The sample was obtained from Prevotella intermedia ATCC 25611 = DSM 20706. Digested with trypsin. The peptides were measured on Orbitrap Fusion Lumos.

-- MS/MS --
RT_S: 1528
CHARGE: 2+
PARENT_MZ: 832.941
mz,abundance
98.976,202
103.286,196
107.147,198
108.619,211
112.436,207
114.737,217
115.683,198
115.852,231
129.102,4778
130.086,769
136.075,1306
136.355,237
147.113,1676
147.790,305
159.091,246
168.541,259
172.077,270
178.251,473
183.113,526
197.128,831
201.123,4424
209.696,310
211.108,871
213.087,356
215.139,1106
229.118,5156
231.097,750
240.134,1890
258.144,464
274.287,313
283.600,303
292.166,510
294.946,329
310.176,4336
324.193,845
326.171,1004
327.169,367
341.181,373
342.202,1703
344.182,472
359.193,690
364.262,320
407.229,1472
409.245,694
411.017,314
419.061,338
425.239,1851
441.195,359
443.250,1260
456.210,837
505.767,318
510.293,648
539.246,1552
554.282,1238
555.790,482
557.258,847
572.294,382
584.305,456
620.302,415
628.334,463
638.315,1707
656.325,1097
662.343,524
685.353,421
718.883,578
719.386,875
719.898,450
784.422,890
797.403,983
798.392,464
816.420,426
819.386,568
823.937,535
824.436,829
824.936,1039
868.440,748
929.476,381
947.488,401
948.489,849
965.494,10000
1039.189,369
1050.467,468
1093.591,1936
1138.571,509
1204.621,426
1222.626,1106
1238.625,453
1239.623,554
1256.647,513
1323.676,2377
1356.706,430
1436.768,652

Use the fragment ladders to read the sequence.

For precursor m/z 832.941 and charge 2+: neutral mass 1663.867 Da.

y series read C-terminus first; origin at water plus a proton (19.018):
y1 147.113: +128.095 = K
y2 310.176: +163.063 = Y
y3 409.245: +99.069 = V
y4 510.293: +101.048 = T
y? 797.403: +287.110 = a gap that fits T + W (order open)
y? 868.440: +71.037 = A
y? 965.494: +97.054 = P
y? 1093.591: +128.097 = K
y? 1222.626: +129.035 = E
y? 1323.676: +101.050 = T
y? 1436.768: +113.092 = L/I
Intact peptide (MH+) less the final y ion: 228.11 = a gap that fits D + L/I, or E + V, or M + P (order open)

For the b series, read from the N-terminus and start from a proton (1.007):
b2 229.118: +228.111 = a gap that fits D + L/I, or E + V, or M + P (order open)
b3 342.202: +113.084 = L/I
b4 443.250: +101.048 = T
b5 572.294: +129.044 = E
b? 1256.647: +684.353 = an open gap
What is left from the last b ion to MH+ less water: 390.22 = an open gap

Partial sequence: (228.111 Da)LTEKPA(287.110 Da)TVYK. L is written for L/I.

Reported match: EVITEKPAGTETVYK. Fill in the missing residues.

228.111 Da is EV, whose residues add up to 228.111.
287.110 Da is GTE, whose residues add up to 287.112.
Its calculated mass is 1663.867 Da, and the precursor gives 1663.867.

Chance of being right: 99%
Peak annotations:
ion	m/z
y9	965.494
b2	229.118
y1-H2O	129.102
a2	201.123
y2	310.176
y12	1323.676
y10	1093.591
int EK-H2O	240.134
b4-H2O	425.239
b3	342.202
y1	147.113
Imm-Y	136.075
b4	443.250
b5-H2O	554.282
int IT	215.139
y11	1222.626
parent-H2O^2 2nd isotope	824.936
int ITE-H2O	326.171
y7	797.403
y13^2 isotope	719.386
b2-H2O	211.108
int PAGTET	557.258
b3-H2O	324.193
int PAGTE	456.210
int IT-H2O	197.128
parent-H2O^2 isotope	824.436
y1-NH3	130.086
int TE	231.097
y8	868.440
y3	409.245
int TEK	359.193
y13	1436.768
y4	510.293
y13^2	718.883
b12-H2O isotope	1239.623
parent-H2O^2	823.937
y12^2	662.343
b12	1256.647
y2-H2O	292.166
b11-NH3	1138.571
int ITE	344.182
int EK	258.144
b12-H2O	1238.625
y11-H2O	1204.621
b12-NH3^2	620.302
y9-H2O	947.488
b5	572.294
int TEK-H2O	341.181
int PAGT	327.169
int TE-H2O	213.087